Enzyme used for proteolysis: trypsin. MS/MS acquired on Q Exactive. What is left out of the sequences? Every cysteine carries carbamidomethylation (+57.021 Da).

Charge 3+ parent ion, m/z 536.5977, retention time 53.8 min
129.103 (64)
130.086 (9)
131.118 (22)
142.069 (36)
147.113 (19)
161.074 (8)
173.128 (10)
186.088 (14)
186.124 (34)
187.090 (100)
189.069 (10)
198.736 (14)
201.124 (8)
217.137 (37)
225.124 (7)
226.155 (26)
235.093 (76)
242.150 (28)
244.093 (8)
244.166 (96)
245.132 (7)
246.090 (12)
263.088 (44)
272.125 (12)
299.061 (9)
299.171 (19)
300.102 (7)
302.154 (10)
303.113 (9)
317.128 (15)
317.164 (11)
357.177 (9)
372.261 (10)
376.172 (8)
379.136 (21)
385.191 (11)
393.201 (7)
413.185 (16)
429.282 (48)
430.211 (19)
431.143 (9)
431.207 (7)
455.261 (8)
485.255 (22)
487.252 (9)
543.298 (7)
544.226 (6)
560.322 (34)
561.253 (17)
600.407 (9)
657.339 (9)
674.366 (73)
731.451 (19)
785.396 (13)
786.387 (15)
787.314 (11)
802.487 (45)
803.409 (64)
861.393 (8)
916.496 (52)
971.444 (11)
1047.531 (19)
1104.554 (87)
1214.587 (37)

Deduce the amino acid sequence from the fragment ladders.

With a charge of 3+, the precursor at m/z 536.5977 amounts to 1606.771 Da as a neutral molecule.

Take water plus a proton (19.018) as the start and read the y series from the C-terminus:
y1 147.113: +128.095 = K
y2 244.166: +97.053 = P
y3 372.261: +128.095 = K
y4 429.282: +57.021 = G
y5 560.322: +131.040 = M
y6 674.366: +114.044 = N
y7 803.409: +129.043 = E
y8 916.496: +113.087 = L/I
y9 1047.531: +131.035 = M
y10 1104.554: +57.023 = G
The last y ion falls 503.22 short of MH+, which corresponds to a stretch of undetermined residues

We read the b series from the N-terminus, starting from a proton (1.007):
b2 263.088: +262.081 = a gap that fits D + F, or D + M(+15.99), or M + M (order open)
b3 376.172: +113.084 = L/I
b5 561.253: +185.081 = a gap that fits A + N, or G + Q (order open)

The complement of y 1104.554 lies 128.06 from b 376.172: Q

Reading, N- to C-terminus: (262.081 Da)LQGMLENMGKPK (unresolved stretches are given as masses). Mass does not tell L from I, so L stands for either.

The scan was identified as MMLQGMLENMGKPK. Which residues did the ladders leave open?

MM weighs 262.081, for the gap of 262.081.
Total: 1606.770 Da calculated, 1606.771 Da from the precursor.

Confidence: 0.99
Peak annotations: 244.17 is y2 | 1104.55 is y10 | 235.09 is a2 | 674.37 is y6 | 129.10 is y1-H2O | 803.41 is y7 | 916.50 is y8 | 429.28 is y4 | 263.09 is b2 | 217.14 is ML-CO internal | 186.12 is GK internal | 560.32 is y5 | 242.15 is LQ internal | 226.16 is y2-H2O | 430.21 is MLQG internal | 147.11 is y1 | 1047.53 is y9 | 299.17 is LQG internal | 561.25 is b5 | 786.39 is y7-NH3 | 317.13 is QGM internal | 186.09 is QG internal | 785.40 is y7-H2O | 246.09 is NM internal | 317.16 is MGK internal | 189.07 is GM internal | 302.15 is GML internal | 372.26 is y3 | 657.34 is y6-NH3 | 130.09 is y1-NH3 | 357.18 is LEN internal | 303.11 is NMG internal | 244.09 is EN internal | 376.17 is b3 | 161.07 is GM-CO internal | 431.21 is NMGK internal | 245.13 is ML internal | 543.30 is y5-NH3 | 393.20 is y7-H2O++ | 544.23 is b5-NH3